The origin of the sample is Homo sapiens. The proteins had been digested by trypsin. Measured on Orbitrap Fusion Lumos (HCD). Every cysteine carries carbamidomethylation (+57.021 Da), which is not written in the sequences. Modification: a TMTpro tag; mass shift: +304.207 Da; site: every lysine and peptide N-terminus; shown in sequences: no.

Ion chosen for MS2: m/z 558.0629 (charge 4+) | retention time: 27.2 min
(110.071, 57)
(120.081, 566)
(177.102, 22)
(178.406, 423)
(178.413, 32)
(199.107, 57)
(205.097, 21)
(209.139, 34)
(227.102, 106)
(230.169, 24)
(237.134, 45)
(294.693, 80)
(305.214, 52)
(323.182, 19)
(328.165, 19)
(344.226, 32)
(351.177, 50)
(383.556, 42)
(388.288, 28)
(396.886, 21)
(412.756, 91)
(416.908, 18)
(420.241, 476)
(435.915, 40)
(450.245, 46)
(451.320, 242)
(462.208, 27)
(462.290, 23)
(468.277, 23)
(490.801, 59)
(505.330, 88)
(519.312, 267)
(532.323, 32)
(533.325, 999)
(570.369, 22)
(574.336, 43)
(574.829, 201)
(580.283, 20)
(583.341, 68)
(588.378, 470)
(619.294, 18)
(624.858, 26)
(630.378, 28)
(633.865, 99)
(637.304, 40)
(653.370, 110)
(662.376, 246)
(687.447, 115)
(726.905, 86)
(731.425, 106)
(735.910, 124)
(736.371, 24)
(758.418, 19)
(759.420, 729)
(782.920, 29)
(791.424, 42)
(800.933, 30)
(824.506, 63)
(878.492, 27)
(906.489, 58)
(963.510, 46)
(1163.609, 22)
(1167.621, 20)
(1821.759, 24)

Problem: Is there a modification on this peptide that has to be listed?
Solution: No reportable modification.

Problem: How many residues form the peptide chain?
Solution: Residue count: 15.

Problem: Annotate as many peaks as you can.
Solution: 533.325 (b2) | 759.420 (b4) | 120.081 (imm(F)) | 420.241 (b1) | 588.378 (y2) | 519.312 (y7^2) | 662.376 (y10^2) | 451.320 (y1) | 574.829 (y8-NH3^2) | 735.910 (y11^2) | 687.447 (y3) | 653.370 (y10-H2O^2) | 227.102 (internal PE) | 731.425 (a4) | 633.865 (y9^2) | 412.756 (y4^2) | 505.330 (a2) | 726.905 (y11-H2O^2) | 294.693 (y2^2) | 583.341 (y8^2) | 824.506 (y4) | 490.801 (y6^2) | 906.489 (b5) | 110.071 (imm(H)) | 199.107 (internal PE-CO) | 305.214 (intact tag) | 351.177 (internal GGVH) | 963.510 (b6) | 237.134 (internal VH) | 791.424 (y12-H2O^2) | 209.139 (internal VH-CO) | 344.226 (y3^2) | 630.378 (b3) | 878.492 (a5) | 624.858 (y9-H2O^2) | 462.290 (y5^2) | 177.102 (internal FG-CO) | 570.369 (y2-H2O) | 205.097 (internal FG)

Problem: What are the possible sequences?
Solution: DLPEFGTQGGVHVHK
Probability correct: 99%
Other candidates: n/a